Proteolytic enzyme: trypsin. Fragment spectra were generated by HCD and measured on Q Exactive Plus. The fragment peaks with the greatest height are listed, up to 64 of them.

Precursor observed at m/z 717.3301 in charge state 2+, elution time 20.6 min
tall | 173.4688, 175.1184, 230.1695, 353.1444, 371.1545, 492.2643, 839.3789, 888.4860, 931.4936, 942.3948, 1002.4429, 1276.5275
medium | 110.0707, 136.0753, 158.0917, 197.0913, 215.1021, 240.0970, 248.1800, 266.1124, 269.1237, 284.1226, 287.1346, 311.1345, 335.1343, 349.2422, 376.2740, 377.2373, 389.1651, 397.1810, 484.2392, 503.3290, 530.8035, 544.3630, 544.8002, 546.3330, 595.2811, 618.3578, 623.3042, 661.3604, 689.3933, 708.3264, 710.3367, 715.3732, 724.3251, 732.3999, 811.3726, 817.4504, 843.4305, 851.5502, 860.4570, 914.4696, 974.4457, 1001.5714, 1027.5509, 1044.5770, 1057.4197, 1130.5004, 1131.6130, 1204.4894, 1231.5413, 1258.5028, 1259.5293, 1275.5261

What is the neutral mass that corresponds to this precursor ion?
Computed: 1432.646 Da. Method: (m/z − 1.00728) × 2.

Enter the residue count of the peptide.
A total of 9 residues.

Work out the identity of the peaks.
y1+ +R = 175.12, y4+ +YQE = 595.28, y5+ +E = 724.33, y7+ +MS = 942.39, y8+ +D = 1057.42, b1+ +(tmt)-F = 377.24, b2+ +D = 492.26, b3+ +M = 623.30, b4+ +S = 710.34, b5+ +E = 839.38, b6+ +Y = 1002.44, b7+ +Q = 1130.50, y1-NH3+ = 158.09, y2-NH3+ = 287.13, a1+ = 349.24, a6+ = 974.45, precursor-H2O++ = 708.33, Imm-Y = 136.08, cleaved tag = 230.17

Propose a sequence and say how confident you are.
(tmt)-FDMSEYQER (99%)